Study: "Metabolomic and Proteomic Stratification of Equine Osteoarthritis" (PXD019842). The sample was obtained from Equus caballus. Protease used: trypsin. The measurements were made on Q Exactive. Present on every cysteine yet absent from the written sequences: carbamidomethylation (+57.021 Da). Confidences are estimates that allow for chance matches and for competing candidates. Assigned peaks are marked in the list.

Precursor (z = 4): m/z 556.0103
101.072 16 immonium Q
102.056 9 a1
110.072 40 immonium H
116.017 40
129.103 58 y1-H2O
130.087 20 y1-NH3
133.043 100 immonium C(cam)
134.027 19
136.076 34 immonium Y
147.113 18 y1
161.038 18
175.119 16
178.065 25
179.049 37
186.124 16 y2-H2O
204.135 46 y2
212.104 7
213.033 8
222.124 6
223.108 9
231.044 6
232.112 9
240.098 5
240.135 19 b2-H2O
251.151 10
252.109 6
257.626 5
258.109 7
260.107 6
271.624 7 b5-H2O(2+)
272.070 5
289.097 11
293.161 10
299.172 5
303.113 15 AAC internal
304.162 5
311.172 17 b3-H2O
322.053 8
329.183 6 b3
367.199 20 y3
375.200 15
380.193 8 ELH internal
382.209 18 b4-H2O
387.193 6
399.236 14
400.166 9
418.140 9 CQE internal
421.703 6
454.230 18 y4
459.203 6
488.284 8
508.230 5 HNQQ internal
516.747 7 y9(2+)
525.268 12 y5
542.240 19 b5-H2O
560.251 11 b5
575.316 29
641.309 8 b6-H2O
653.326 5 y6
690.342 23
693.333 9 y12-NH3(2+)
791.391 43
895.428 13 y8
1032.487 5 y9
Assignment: EKAACVCQELHNQQASYGK (0.99)
Precursor mass error: +3.1 ppm
Matched intensity: 57%
Protein match: Serotransferrin (TF, P27425)
Protein's organism: Equus caballus
Observed mass: 2220.012 Da